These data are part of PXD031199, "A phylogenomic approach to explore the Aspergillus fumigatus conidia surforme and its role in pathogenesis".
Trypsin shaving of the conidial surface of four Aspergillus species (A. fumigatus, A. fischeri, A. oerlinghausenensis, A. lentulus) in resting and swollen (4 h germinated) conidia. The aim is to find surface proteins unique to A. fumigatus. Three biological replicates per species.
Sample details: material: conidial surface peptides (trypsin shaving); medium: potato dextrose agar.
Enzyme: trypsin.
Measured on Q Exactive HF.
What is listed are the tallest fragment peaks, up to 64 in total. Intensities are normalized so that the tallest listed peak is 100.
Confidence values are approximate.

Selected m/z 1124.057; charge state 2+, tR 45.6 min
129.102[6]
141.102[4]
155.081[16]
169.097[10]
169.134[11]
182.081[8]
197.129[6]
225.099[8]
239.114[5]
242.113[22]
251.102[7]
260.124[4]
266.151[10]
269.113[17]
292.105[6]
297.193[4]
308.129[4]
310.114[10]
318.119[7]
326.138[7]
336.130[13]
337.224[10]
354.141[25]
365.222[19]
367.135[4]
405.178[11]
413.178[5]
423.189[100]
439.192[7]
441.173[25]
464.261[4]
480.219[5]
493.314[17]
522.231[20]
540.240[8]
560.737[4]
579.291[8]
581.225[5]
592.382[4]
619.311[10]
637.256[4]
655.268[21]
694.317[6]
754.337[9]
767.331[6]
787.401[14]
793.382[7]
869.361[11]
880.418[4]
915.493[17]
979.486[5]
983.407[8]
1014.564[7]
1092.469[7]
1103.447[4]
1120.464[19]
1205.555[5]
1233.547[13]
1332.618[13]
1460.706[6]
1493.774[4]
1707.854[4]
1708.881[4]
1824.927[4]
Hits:
- DTHSVDVDNHIVKPAPVPGSY (99%)
Elemental formula: C99H151N27O33 | Monoisotopic mass: 2246.0968 Da | Explained intensity: 80% | Cleavage: one end was not made by the enzyme
Interpreted peaks:
| m/z | ion |
|---|---|
| 141.102 | int. PA-CO |
| 155.081 | int. PG |
| 169.097 | int. PA |
| 169.134 | int. PV-CO |
| 182.081 | y1 |
| 197.129 | int. PV |
| 225.099 | int. HS |
| 239.114 | int. TH |
| 242.113 | int. PGS |
| 251.102 | y2-H2O |
| 266.151 | int. PAP |
| 269.113 | y2 |
| 297.193 | int. KPA |
| 326.138 | y3 |
| 336.130 | b3-H2O |
| 354.141 | b3 |
| 367.135 | int. DNH |
| 405.178 | y4-H2O |
| 413.178 | a4 |
| 423.189 | y4 |
| 439.192 | int. HSVD |
| 441.173 | b4 |
| 464.261 | int. NHIV |
| 480.219 | int. DNHI |
| 522.231 | b5-H2O |
| 540.240 | b5 |
| 560.737 | b10^2 |
| 619.311 | y6 |
| 637.256 | b6-H2O |
| 655.268 | b6 |
| 754.337 | b7 |
| 787.401 | y8 |
| 869.361 | b8 |
| 915.493 | y9 |
| 983.407 | b9 |
| 1014.564 | y10 |
| 1092.469 | a10 |
| 1103.447 | b10-NH3 |
| 1120.464 | b10 |
| 1205.555 | a11 |
| 1233.547 | b11 |
| 1332.618 | b12 |
| 1460.706 | b13 |
| 1493.774 | y14 |
| 1824.927 | b17 |